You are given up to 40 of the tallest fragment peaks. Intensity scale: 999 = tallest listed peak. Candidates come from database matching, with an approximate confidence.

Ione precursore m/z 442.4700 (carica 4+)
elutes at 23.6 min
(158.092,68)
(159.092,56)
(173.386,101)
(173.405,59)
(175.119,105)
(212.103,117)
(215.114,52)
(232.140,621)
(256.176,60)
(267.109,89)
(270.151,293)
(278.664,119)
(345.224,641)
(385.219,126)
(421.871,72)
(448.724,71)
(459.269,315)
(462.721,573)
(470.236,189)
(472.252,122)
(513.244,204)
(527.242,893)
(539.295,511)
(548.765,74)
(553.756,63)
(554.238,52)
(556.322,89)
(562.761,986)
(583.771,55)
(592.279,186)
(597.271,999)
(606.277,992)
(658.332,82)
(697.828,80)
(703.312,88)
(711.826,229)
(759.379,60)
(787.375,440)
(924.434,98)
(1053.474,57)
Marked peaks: 158.092 is y1-17, 159.092 is immonium W, 175.119 is y1, 212.103 is int PN, 215.114 is y2-17, 232.140 is y2, 256.176 is b2, 267.109 is int EH, 270.151 is y5-17^2, 278.664 is y5^2, 345.224 is y3, 385.219 is b3, 459.269 is y4, 462.721 is b7^2, 472.252 is b4, 527.242 is b8^2, 539.295 is y5-17, 553.756 is b9-18^2, 556.322 is y5, 562.761 is b9^2, 597.271 is b10-18^2, 606.277 is b10^2, 658.332 is b5, 703.312 is b12-17^2, 711.826 is b12^2, 759.379 is a6, 787.375 is b6, 924.434 is b7, 1053.474 is b8
Rank 1: RVESWEHEASPNLGR [firm]
Modified residues: none | Molecular formula: C75H115N25O25 | Precursor mass error: +0.7 ppm | Share of listed intensity explained: 89% | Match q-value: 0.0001 | Protein: Putative methyltransferase YcgJ (ycgJ, A0A0D8FXX4) | Position in protein: 19-33 | Observed mass: 1765.851 Da

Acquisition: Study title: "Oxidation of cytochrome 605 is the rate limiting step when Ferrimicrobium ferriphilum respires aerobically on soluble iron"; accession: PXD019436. The specimen is from Ferrimicrobium acidiphilum DSM 19497. The sample: run type: fraction series; strain: DSM 19497; material: cells; fraction: basic reverse phase fraction 05. Enzyme used for proteolysis: trypsin. How were the spectra acquired? On Orbitrap Fusion, using HCD.